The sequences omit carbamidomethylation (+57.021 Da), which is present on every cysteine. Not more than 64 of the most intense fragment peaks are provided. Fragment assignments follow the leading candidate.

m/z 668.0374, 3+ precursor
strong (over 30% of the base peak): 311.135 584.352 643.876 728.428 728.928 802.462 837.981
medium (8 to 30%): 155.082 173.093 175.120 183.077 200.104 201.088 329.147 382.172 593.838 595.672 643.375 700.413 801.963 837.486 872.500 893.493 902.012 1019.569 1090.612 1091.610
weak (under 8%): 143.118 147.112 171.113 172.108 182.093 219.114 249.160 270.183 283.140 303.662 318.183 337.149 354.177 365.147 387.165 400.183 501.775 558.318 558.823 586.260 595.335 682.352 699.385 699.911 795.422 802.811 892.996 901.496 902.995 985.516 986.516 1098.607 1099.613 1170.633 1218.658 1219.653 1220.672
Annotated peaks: 175.120 (y1), 584.352 (y5), 699.385 (y6), 501.775 (y8 2+), 558.318 (y9 2+), 593.838 (y10 2+), 643.375 (y11 2+), 699.911 (y12 2+), 728.428 (y13 2+), 801.963 (y14 2+), 837.486 (y15 2+), 201.088 (b2), 329.147 (b3), 400.183 (b4), 682.352 (y6-NH3), 985.516 (y8-NH3), 1098.607 (y9-NH3), 892.996 (y16-NH3 2+), 183.077 (b2-H2O), 311.135 (b3-H2O), 382.172 (b4-H2O), 586.260 (b6-H2O), 173.093 (a2), 143.118 (internal GI-CO), 171.113 (internal GI), 172.108 (internal AQ-CO), 200.104 (internal AQ), 219.114 (internal AF), 270.183 (internal GIV), 318.183 (internal FGI), 558.823 (y9 2+ isotope), 986.516 (y8-NH3 isotope), 1099.613 (y9-NH3 isotope)
Candidate peptides: {"EAQAFGIVALFRDPALQR": "low, 50%", "EAQAFGIVALFRDPAIQR": "low, 50%"}
Leucine and isoleucine cannot be told apart here.

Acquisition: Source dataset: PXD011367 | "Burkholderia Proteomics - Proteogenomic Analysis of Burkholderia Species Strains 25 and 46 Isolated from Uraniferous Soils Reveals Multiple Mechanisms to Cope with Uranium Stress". This sample is of Burkholderia sp. H5.7(2011) origin. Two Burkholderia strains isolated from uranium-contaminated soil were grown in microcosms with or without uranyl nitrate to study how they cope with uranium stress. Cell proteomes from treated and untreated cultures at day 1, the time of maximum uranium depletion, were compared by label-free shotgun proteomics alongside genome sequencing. Sample details: strain: SRS-46; genome: SAMN08567954; material: cells; treatment: untreated (no uranium); dose: 0 µM uranium; time: 1 day; medium: 4 M medium with 0.04% yeast extract. The enzyme used for digestion was trypsin. The peptides were measured on Q Exactive.